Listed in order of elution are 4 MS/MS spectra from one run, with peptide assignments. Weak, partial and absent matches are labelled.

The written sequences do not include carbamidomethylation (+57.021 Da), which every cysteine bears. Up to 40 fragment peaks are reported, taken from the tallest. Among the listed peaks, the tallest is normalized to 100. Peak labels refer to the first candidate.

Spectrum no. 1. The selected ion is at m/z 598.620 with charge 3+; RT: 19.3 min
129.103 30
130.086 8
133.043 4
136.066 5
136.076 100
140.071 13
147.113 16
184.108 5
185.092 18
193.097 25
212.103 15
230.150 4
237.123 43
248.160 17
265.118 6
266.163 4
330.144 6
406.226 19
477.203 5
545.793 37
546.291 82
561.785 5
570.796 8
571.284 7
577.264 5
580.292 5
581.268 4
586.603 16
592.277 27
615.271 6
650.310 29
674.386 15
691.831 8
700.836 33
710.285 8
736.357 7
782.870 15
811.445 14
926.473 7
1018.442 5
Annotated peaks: {"y1 +K": 147.113, "y2 +T": 248.160, "y5 +PSN": 546.291, "y6 +K": 674.386, "y7 +H": 811.445, "y7 2+": 406.226, "y8 +D": 926.473, "y13 2+": 782.870, "b2 +KT": 230.150, "y1-H2O": 129.103, "y1-NH3": 130.086, "y10-H2O 2+": 561.785, "int(PS)": 185.092, "int(TY-CO)": 237.123, "int(TY)": 265.118, "int(HK)": 266.163, "C(cam) immonium": 133.043, "Y immonium": 136.076}
Best hit: KTYTCN[+0.9840]VDHKPSNTK (0.50); KTYTCNVDHKPSNTK as its M+1 isotope (0.50)

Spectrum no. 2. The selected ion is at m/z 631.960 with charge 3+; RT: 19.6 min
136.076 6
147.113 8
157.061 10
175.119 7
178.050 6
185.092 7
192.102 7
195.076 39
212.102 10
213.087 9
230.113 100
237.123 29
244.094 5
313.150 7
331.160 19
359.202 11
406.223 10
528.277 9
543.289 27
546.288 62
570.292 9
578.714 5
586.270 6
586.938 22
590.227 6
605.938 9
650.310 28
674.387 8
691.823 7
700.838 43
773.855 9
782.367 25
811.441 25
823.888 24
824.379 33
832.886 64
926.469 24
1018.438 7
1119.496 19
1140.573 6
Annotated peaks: {"y1 +K": 147.113, "y5": 546.288, "y6 +K": 674.387, "y7 +H": 811.441, "y7 2+": 406.223, "y8 +D": 926.469, "y10 2+ +NV": 570.292, "y11 2+ +C": 650.310, "y12 2+ +T": 700.838, "y13 2+ +Y": 782.367, "y14 2+ +T": 832.886, "b2 +TQ": 230.113, "b3 +T": 331.160, "y5-H2O": 528.277, "y12-H2O 2+": 691.823, "y13-NH3 2+": 773.855, "y14-H2O 2+": 823.888, "y14-NH3 2+": 824.379, "b2-H2O": 212.102, "b2-NH3": 213.087, "b3-H2O": 313.150, "int(PS)": 185.092, "Y immonium": 136.076}
Best hit: TQTYTCNVDHKPSNTK (0.99)
Modified residues: only the fixed ones

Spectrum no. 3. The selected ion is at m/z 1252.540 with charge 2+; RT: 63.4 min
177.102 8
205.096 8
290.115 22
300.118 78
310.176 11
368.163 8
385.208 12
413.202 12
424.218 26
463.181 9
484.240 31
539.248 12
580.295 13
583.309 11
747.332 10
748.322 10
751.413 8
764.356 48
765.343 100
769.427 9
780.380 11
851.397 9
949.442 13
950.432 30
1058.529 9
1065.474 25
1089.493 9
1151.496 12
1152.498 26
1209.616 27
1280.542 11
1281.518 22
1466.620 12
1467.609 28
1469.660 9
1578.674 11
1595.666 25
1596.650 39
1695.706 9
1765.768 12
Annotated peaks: {"y2 +YK": 310.176, "y3 +N": 424.218, "y4 +N[+0.9840]": 539.248, "y6 +PE": 765.343, "y8 +GQ": 950.432, "y10 +SN": 1151.496, "y11 +E": 1280.542, "y12 +W": 1466.620, "y13 +E": 1595.666, "y6-H2O": 747.332, "y6-NH3": 748.322, "int(PSD)": 300.118, "int(PSDI)": 413.202, "int(YPSD)": 463.181}
Best hit: FYPSDISVEWESNGQPEN[+0.9840]NYK (0.85)
Modified residues: deamidation on N18

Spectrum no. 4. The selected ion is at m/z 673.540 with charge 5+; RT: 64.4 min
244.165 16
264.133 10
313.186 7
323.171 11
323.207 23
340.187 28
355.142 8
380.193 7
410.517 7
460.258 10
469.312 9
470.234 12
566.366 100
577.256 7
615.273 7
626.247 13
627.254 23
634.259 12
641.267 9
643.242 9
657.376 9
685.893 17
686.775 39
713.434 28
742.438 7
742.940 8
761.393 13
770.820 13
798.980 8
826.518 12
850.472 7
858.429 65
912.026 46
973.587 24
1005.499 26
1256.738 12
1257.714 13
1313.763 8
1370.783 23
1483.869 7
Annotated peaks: {"y2 +PK": 244.165, "y4 +PK": 469.312, "y5 +P": 566.366, "y6 +F": 713.434, "y7 +L": 826.518, "y8 +F": 973.587, "y11 +PSV": 1256.738, "y12 +G": 1313.763, "y14 +VA": 1483.869, "y14 2+": 742.438, "int(PPK)": 323.207, "int(CPP)": 355.142, "y14 2+ isotope": 742.940}
Best hit: [+42.0106]-ERKCCVECPPCPAPPVAGPSVFLFPPKPK (0.90)
Modified residues: acetylation on the N-terminus

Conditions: Species sampled: Homo sapiens. Serum IgG affinity-purified on desmoglein (Dsg1/Dsg3); bound and unbound fractions, heavy chains analysed, digested and run by LC-MS/MS on a Q Exactive Plus. The sample: material: serum antibodies; extract: desmoglein affinity column unbound fraction; method: LC-MS/MS, Q Exactive Plus. Dissociation method: HCD.